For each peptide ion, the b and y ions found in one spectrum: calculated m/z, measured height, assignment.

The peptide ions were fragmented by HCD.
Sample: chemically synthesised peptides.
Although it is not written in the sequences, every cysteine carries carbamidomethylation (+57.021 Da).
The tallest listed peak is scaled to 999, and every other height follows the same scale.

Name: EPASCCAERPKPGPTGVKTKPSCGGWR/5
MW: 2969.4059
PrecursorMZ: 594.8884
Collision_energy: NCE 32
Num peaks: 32
175.12 120 y1
227.10 67 b2
361.20 37 y2
392.87 50 y10^3
410.18 967 y7^2
425.89 46 y11^3
444.90 39 y12^3
474.23 154 y8^2
475.24 307 y4
510.93 292 y14^3
524.75 211 y9^2
529.94 41 y15^3
562.29 868 y16^3
588.80 388 y10^2
635.27 283 y5
637.34 193 y18^3
638.33 96 y11^2
666.85 246 y12^2
689.37 127 y19^3
717.37 151 y13^2
722.30 235 y6
732.39 67 y20^3
750.38 70 b21^3
756.07 246 y21^3
765.90 193 y14^2
794.41 182 y15^2
809.41 275 y22^3
819.36 999 y7
842.93 531 y16^2
862.75 82 y23^3
947.45 81 y8
1048.50 104 y9

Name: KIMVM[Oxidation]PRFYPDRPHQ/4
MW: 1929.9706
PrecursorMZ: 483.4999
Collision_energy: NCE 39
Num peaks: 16
147.08 999 y1
242.19 157 b2
284.14 153 y2
375.19 54 y6^2
381.19 182 y3
510.28 44 b8^2
520.26 57 y12^3
537.29 212 y4
619.33 60 b5
652.32 76 y5
656.83 325 y10^2
716.38 57 b6
730.35 247 y11^2
749.37 379 y6
779.88 235 y12^2
845.40 133 y13^2

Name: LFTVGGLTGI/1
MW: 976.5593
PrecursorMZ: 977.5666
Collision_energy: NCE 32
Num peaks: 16
132.10 70 y1
189.12 96 y2
261.16 809 b2
290.17 639 y3
362.21 999 b3
403.26 70 y4
461.28 44 b4
517.30 162 y6
518.30 66 b5
575.32 227 b6
616.37 124 y7
688.40 95 b7
717.41 51 y8
789.45 48 b8
846.47 56 b9
864.48 18 y9

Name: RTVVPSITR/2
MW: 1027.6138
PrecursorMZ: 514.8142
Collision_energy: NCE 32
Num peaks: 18
175.12 999 y1
258.16 55 b2
276.17 70 y2
277.18 43 b5^2
287.17 58 y5^2
320.69 29 b6^2
357.22 46 b3
389.25 23 y3
427.76 75 b8^2
456.29 430 b4
476.28 45 y4
573.34 562 y5
640.38 374 b6
672.40 195 y6
753.46 433 b7
771.47 312 y7
854.51 500 b8
872.52 796 y8

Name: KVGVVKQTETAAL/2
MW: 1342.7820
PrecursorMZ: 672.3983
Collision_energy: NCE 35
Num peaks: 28
132.10 606 y1
203.14 999 y2
228.17 629 b2
274.18 92 y3
285.19 129 b3
370.24 35 b7^2
375.22 74 y4
384.26 669 b4
420.77 72 b8^2
483.33 895 b5
485.29 170 b9^2
530.31 20 y10^2
535.81 224 b10^2
571.33 433 b11^2
605.31 33 y6
606.85 267 b12^2
611.42 246 b6
733.37 25 y7
739.48 175 b7
840.53 137 b8
861.47 172 y8
960.54 119 y9
969.57 263 b9
1070.62 138 b10
1116.63 200 y11
1141.66 200 b11
1212.69 60 b12
1215.69 62 y12

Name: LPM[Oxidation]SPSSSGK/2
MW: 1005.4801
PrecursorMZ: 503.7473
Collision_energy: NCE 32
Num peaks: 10
147.11 66 y1
204.13 36 y2
211.14 26 b2
398.68 21 y8^2
447.21 999 y9^2
465.23 22 y5
562.28 97 y6
649.32 164 y7
796.35 147 y8
893.40 50 y9

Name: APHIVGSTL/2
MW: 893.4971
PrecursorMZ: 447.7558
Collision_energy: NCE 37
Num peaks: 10
132.10 999 y1
169.10 93 b2
233.15 330 y2
259.66 16 b5^2
306.16 942 b3
419.24 377 b4
518.31 191 b5
575.33 146 b6
662.36 72 b7
763.41 16 b8

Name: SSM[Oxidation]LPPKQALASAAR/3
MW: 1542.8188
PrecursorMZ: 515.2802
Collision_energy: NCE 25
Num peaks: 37
175.07 39 b2
175.12 23 y1
202.62 10 y4^2
238.13 18 y5^2
246.16 14 y2
294.68 18 y6^2
317.19 43 y3
322.11 182 b3
330.20 4 y7^2
394.22 6 y8^2
404.23 205 y4
435.19 83 b4
443.23 29 b8^2
458.27 14 y9^2
475.26 421 y5
478.75 85 b9^2
506.80 69 y10^2
532.24 19 b5
535.29 30 b10^2
555.32 999 y11^2
570.81 17 b11^2
588.35 119 y6
611.87 146 y12^2
614.32 5 b12^2
629.30 6 b6
649.84 5 b13^2
659.38 67 y7
685.38 86 y13^2
728.90 8 y14^2
757.39 12 b7
787.44 26 y8
885.45 13 b8
915.54 6 y9
956.49 76 b9
1012.59 14 y10
1069.57 13 b10
1109.64 5 y11

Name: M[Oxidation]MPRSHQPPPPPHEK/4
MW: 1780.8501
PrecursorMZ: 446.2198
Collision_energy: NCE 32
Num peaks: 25
147.11 32 y1
276.16 45 y2
279.08 58 b2
295.47 166 b7^3
300.16 10 y8^3
304.16 35 y5^2
327.82 116 b8^3
352.69 87 y6^2
360.17 14 b9^3
378.67 61 b6^2
401.22 116 y7^2
413.21 152 y3
442.70 999 b7^2
449.74 80 y8^2
491.22 271 b8^2
510.27 331 y4
532.24 21 b4
539.75 86 b9^2
588.28 8 b10^2
607.32 367 y5
704.37 182 y6
756.33 129 b6
801.43 69 y7
884.39 46 b7
898.48 19 y8

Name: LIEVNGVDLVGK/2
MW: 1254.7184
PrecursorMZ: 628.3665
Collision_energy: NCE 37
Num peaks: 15
147.11 76 y1
204.13 519 y2
227.18 999 b2
303.20 406 y3
356.22 358 b3
416.29 316 y4
455.29 22 b4
531.31 388 y5
630.38 83 y6
687.40 324 y7
801.45 332 y8
840.45 8 b8
900.51 207 y9
1029.56 278 y10
1142.64 30 y11